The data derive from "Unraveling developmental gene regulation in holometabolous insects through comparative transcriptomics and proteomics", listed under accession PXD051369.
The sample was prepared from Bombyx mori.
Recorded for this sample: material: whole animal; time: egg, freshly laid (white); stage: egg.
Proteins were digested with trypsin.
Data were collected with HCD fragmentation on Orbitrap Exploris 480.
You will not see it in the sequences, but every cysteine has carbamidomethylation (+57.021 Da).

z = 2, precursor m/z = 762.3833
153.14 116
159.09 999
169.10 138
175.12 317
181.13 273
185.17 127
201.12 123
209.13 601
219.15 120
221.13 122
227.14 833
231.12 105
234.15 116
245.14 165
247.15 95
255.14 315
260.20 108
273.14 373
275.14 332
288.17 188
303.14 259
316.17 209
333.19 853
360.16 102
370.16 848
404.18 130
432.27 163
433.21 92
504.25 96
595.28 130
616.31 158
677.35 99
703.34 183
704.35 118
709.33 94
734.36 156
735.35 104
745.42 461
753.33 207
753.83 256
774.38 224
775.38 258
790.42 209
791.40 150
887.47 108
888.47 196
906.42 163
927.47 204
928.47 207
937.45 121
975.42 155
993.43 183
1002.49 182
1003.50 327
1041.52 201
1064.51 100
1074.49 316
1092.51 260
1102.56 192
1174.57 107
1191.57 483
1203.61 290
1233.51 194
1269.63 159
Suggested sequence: [+26.0157]-EVDINHGDSVVWK [85%]
Theoretical neutral mass: 1522.7416 Da; Matched intensity: 44%; Backbone bonds with an ion: 8 of 12; Protein: Egg-specific protein (693022, Q17219); Precursor neutral mass: 1522.752 Da; Residues whose order the peaks leave open: E1-V2, G7-S9, W12-K13
Peak assignments: 333.19 = y2; 432.27 = y3; 790.42 = y7; 927.47 = y8; 1041.52 = y9; 1269.63 = y11; 255.14 = b2; 370.16 = b3; 993.43 = b9; 1092.51 = b10; 1191.57 = b11; 316.17 = y2-NH3; 975.42 = b9-H2O; 1074.49 = b10-H2O; 227.14 = a2; 1064.51 = a10; 159.09 = imm W; 928.47 = y8+i